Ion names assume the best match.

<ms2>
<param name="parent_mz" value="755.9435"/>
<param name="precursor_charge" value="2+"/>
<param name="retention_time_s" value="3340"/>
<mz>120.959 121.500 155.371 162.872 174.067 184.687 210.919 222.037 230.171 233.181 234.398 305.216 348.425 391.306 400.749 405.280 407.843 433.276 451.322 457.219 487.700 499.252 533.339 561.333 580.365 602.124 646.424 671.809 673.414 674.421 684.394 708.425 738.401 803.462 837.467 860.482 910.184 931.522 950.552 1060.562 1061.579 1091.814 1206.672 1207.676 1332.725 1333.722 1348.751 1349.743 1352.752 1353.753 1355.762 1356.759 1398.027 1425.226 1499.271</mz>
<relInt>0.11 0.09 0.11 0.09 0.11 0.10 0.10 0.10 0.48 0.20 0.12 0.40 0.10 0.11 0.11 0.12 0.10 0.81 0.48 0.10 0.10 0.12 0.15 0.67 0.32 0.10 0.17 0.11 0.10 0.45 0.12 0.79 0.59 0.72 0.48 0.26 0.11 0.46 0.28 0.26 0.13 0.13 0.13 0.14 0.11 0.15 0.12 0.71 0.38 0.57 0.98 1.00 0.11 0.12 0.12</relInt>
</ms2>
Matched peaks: 305.216 = whole tag, 405.280 = a1, 433.276 = b1, 451.322 = y1, 533.339 = a2, 561.333 = b2, 580.365 = y2, 646.424 = a3, 674.421 = b3, 708.425 = y4, 803.462 = b4, 837.467 = y5, 860.482 = b5, 931.522 = b6, 950.552 = y6, 1060.562 = b7, 1061.579 = y7-17
Best match: [TMTpro]-QQLEGAEK[TMTpro]
Confidence: 0.99
Formula: C53[13C]14H113N13[15N]4O21 | Theoretical neutral mass: 1509.8648 Da | Error: +5.1 ppm | Share of listed intensity explained: 46% | Bond coverage: 7 of 7 | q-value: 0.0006 | Source protein: CAP-Gly domain-containing linker protein 1 (Clip1, Q922J3) | Position in protein: 748-755 | Taxon: Mus musculus | Order taken from the database: none

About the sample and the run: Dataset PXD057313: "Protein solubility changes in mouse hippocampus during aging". Biological source: Mus musculus. The sample: run type: fraction series; material: hippocampus; fraction: 34. The peptides result from digestion with trypsin. Spectra from Orbitrap Exploris 480, fragmentation method HCD.